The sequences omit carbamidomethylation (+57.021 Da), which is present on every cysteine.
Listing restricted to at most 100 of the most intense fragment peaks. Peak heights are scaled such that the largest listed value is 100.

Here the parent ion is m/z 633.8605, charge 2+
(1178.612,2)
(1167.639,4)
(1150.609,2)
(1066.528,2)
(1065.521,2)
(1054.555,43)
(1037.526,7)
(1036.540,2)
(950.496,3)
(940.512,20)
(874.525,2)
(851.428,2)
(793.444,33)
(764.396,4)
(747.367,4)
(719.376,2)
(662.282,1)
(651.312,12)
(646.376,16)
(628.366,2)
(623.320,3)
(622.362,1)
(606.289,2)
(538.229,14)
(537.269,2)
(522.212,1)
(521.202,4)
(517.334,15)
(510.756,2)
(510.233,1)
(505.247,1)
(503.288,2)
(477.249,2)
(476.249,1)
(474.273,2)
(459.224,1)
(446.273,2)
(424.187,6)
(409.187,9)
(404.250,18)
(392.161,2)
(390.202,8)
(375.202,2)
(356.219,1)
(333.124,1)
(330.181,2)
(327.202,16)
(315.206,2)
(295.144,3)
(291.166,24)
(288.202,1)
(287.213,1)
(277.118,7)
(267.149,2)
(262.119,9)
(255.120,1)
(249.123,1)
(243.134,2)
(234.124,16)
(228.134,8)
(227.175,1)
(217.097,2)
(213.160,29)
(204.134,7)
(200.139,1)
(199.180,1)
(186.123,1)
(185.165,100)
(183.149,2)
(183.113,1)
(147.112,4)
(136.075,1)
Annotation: 185.165 [a2], 1054.555 [y9], 793.444 [y7], 213.160 [b2], 291.166 [y3], 940.512 [y8], 404.250 [y4], 646.376 [y6], 327.202 [b3], 234.124 [internal-NF-CO], 517.334 [y5], 538.229 [internal-NFFE], 262.119 [internal-NF], 409.187 [internal-NFF], 390.202 [internal-FEL], 228.134 [internal-IN], 277.118 [internal-FE], 1037.526 [y9-NH3], 204.134 [y2], 424.187 [internal-FFE], 147.112 [y1], 1167.639 [y10], 295.144 [internal-FF], 628.366 [y6-H2O], 375.202 [internal-INF], 446.273 [a4], 267.149 [internal-FF-CO], 243.134 [internal-EL], 1150.609 [y10-NH3], 474.273 [b4], 1036.540 [y9-H2O], 537.269 [internal-FFEL], 503.288 [internal-FELL], 227.175 [internal-LL], 186.123 [y2-H2O], 249.123 [internal-FE-CO], 200.139 [internal-IN-CO], 356.219 [internal-ELL], 199.180 [internal-LL-CO]
Ranking:
1. VINFFELLSGK (prob. 99%)
Theoretical neutral mass: 1265.7020 Da
Backbone bonds with an ion: 10 of 10
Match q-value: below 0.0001
Precursor neutral mass: 1265.706 Da

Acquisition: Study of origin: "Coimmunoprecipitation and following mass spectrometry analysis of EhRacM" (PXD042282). Sample species: Entamoeba histolytica HM-1:IMSS. Conditions of this sample: strain: HM-1:IMSS; material: trophozoites; genotype: HA-EhRacM overexpression; treatment: DSP crosslinking; medium: BIS medium; extract: anti-HA co-immunoprecipitation eluate. Enzyme used for proteolysis: trypsin. Data acquired on Orbitrap Fusion Lumos.